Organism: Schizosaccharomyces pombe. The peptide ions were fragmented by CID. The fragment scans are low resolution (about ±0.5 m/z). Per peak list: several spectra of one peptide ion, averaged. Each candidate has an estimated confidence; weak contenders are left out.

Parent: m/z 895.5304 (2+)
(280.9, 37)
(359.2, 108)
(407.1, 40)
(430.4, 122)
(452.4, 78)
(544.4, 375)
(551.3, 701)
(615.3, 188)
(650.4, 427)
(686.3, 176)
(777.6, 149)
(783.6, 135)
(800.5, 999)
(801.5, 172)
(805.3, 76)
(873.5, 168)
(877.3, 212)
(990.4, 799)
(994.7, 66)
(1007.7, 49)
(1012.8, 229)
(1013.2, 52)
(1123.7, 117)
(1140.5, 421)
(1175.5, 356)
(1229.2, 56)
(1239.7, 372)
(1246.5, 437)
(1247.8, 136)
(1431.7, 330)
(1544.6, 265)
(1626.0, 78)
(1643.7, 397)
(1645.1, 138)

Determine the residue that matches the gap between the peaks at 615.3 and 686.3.
Observed 71.0, residue mass 71.0, matched to alanine (A).

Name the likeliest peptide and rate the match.
1. Q(-17.03)IINVVQLVNAANALVK - 99%

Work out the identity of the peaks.
y8 (800.5), b9 (990.4), b5 (551.3), b12 (1246.5), b6 (650.4), y11 (1140.5), b16 (1643.7), y5 (544.4), y12 (1239.7), b11 (1175.5), b14 (1431.7), b15 (1544.6), y10 (1012.8), y6 (615.3), y7 (686.3), y8 iso1 (801.5), b8-H2O (873.5), y15++ (783.6), y4 (430.4), y11-NH3 (1123.7), y3 (359.2), b4 (452.4), b16-H2O (1626.0), y10-H2O (994.7)

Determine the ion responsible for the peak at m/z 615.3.
The signal at m/z 615.3 corresponds to y6, namely the last 6 residues (ANALVK), charge 1+.

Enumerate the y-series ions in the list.
y3, y4, y5, y6, y7, y8, y10, y11, y12 and y15.

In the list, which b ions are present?
b4, b5, b6, b9, b11, b12, b14, b15 and b16.

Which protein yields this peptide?
CDP-diacylglycerol--inositol 3-phosphatidyltransferase (pis1, Q10153), residues 208 to 224.